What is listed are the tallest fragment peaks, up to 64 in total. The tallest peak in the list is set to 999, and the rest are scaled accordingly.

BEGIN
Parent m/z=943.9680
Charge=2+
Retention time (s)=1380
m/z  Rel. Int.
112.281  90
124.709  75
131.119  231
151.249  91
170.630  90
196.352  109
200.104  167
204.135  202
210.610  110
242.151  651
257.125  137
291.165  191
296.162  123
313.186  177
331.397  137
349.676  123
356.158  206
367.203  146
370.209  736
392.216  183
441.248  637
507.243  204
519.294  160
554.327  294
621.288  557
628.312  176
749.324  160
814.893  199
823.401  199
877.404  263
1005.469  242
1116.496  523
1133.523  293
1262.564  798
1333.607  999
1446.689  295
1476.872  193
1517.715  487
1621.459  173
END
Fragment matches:
200.104 QA internal
204.135 y(2)
242.151 b(2)
257.125 QQ internal
291.165 y(3)
313.186 QAL internal
370.209 b(3)
392.216 y(4)
441.248 b(4)
507.243 y(5)
554.327 b(5)
621.288 y(6)
823.401 y(15) 2+
877.404 y(8)
1005.469 y(9)
1116.496 y(10)-NH3
1133.523 y(10)
1262.564 y(11)
1333.607 y(12)
1446.689 y(13)
1517.715 y(14)
Putative IDs:
- LQQALAEQQQQNN[+0.9840]TSGK (95%)
Mods: deamidation on N13
Precursor error: +4.5 ppm
Source protein: Mediator of RNA polymerase II transcription subunit 31 (MED31, Q9Y3C7)
Location: 115-131
Order not shown by the fragments: L1-Q2, G16-K17

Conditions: Sample source (organism): Homo sapiens. The proteins were cleaved with trypsin. The experiment used HCD for fragmentation.